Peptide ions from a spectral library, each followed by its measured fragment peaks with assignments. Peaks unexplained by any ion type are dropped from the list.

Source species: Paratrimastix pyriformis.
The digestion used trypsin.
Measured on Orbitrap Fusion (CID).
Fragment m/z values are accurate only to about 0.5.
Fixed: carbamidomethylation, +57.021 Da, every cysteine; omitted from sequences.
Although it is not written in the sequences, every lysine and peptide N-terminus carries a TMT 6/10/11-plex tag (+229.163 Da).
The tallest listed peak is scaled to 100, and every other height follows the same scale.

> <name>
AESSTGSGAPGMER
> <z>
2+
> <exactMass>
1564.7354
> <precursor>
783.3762
273.22|6 <a1+>;301.30|9 <b1+>;
402.36|13 <a2+>;430.39|28 <b2+>;
517.18|9 <b3+>;572.31|30 <y5-NH3+>;
576.24|5 <a4+>;589.26|38 <y5+>;
590.26|5 <y5+ 13C>;604.28|10 <b4+>;
660.26|5 <y6+>;677.24|7 <a5+>;
705.30|14 <b5+>;717.21|22 <y7+>;
718.21|6 <y7+ 13C>;774.32|70 <p-H2O++>;
804.28|9 <y8+>;831.37|5 <b7-H2O+>;
849.34|18 <b7+>;861.41|22 <y9+>;
906.47|38 <b8+>;949.51|18 <a9+>;
959.56|5 <b9-H2O+>;962.42|14 <y10+>;
977.51|100 <b9+>;1031.44|5 <y11-H2O+>;
1049.57|18 <y11+>;1131.58|4 <b11+>;
1136.53|41 <y12+>;1137.36|11 <y12+ 13C>;
1247.54|5 <y13-H2O+>;1262.82|6 <b12+>;
1265.69|22 <y13+>;1391.76|25 <b13+>;
1392.63|6 <b13+ 13C>
Estimated confidence: 0.99

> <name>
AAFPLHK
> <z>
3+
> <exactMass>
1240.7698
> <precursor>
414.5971
257.21|100 <y2++>;308.71|15 <b4++>;
362.28|14 <y4++>;372.39|6 <b2+>;
376.31|58 <y1+>;377.19|6 <y1+ 13C>;
408.58|16 <p-H2O+++>;433.90|16 <b6++>;
513.39|70 <y2+>;514.39|7 <y2+ 13C>;
519.30|75 <b3+>;520.30|8 <b3+ 13C>;
616.30|2 <b4+>;626.39|6 <y3+>;
729.40|49 <b5+>;730.55|7 <b5+ 13C>
Estimated confidence: 0.99

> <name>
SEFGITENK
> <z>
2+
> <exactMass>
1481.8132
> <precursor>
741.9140
289.31|5 <a1+>;317.27|13 <b1+>;
376.32|15 <y1+>;418.22|12 <a2+>;
428.27|3 <b2-H2O+>;446.25|49 <b2+>;
447.21|3 <b2+ 13C>;473.34|8 <y2-NH3+>;
490.31|46 <y2+>;491.35|2 <y2+ 13C>;
565.40|11 <a3+>;593.31|27 <b3+>;
601.36|3 <y3-H2O+>;619.34|16 <y3+>;
650.34|44 <b4+>;651.53|3 <b4+ 13C>;
733.07|100 <p-H2O++>;735.39|11 <a5+>;
763.43|36 <b5+>;833.52|11 <y5+>;
846.48|4 <b6-H2O+>;864.62|17 <b6+>;
890.60|47 <y6+>;975.65|6 <b7-H2O+>;
993.68|44 <b7+>;1037.67|57 <y7+>;
1107.57|15 <b8+>;1148.68|3 <y8-H2O+>;
1166.78|18 <y8+>
Estimated confidence: 0.99